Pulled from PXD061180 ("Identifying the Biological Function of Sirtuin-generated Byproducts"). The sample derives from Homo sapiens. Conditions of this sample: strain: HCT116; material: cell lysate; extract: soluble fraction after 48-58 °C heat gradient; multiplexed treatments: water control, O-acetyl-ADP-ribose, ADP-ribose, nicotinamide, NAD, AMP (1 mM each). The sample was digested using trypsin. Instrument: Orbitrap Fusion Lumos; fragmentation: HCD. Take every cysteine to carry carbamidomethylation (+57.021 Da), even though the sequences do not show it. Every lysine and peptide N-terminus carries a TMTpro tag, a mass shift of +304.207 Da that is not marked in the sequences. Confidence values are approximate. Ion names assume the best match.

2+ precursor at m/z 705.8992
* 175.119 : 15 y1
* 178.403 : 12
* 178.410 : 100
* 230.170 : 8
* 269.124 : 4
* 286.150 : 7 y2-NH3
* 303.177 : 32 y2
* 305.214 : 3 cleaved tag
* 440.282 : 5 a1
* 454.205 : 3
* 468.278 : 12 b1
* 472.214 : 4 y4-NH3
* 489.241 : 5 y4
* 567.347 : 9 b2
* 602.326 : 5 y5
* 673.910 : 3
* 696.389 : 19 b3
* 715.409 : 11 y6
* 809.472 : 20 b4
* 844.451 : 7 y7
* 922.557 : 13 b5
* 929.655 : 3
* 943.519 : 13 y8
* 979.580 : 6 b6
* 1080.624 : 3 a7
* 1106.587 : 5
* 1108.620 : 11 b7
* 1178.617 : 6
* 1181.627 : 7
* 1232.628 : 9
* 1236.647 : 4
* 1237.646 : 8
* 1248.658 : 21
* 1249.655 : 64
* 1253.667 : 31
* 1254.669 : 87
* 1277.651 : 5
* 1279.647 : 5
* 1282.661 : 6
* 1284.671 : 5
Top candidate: YVEILGEQR (confidence 99%)
Mods: only the fixed ones
Precursor mass error: -0.1 ppm
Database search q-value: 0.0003
Protein: Splicing factor 3A subunit 3 (SF3A3, Q12874)
Termini: one end was not made by the enzyme
Stretches of unproven order: none